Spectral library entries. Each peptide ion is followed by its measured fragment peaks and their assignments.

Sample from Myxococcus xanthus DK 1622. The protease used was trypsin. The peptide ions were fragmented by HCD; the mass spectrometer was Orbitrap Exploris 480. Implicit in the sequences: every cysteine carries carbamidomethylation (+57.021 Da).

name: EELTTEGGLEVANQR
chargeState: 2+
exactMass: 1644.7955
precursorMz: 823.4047
259.0924 [19] "b2"
317.2179 [7]
323.2080 [6]
326.1715 [4]
354.1651 [5] "b3-H2O"
372.1770 [7] "b3"
417.2209 [7] "y3"
432.2457 [6]
455.2146 [6] "b4-H2O"
473.2265 [4] "b4"
488.2571 [15] "y4"
520.2386 [4]
538.2542 [5]
556.2640 [4] "b5-H2O"
587.3271 [10] "y5"
709.3740 [10]
709.8890 [34]
710.3899 [100]
716.3672 [13] "y6"
717.3234 [12]
814.3955 [7] "precursor-H2O++"
814.8926 [10] "precursor-NH3++"
829.4545 [5] "y7"
886.4783 [10] "y8"
936.4301 [8]
937.4327 [11]
943.4948 [38] "y9"
945.4898 [4]
1051.4771 [6]
1072.5393 [19] "y10"
1096.5787 [5]
1097.5665 [5]
1173.5864 [20] "y11"
1175.5773 [4]
1204.6066 [5]
1274.6323 [16] "y12"
1275.6201 [13]
1322.7051 [4]
1329.5746 [4]
1433.6398 [5]
//
Posterior probability: 0.99